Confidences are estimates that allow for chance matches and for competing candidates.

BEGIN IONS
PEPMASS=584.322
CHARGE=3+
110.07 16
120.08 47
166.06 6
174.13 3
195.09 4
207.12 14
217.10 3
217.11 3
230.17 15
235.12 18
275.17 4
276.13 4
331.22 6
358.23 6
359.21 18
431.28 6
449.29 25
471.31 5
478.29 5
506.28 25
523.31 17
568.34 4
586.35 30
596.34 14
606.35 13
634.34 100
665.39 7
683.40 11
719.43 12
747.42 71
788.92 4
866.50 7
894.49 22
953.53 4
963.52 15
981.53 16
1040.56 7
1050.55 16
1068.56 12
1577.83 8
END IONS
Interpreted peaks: -
Peptide matches: unassigned

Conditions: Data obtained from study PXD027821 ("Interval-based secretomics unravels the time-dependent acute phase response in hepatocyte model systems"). The sample was prepared from Homo sapiens. The sample: material: secretome (cell culture supernatant). Proteins were digested with trypsin. The mass spectrometer was Q Exactive.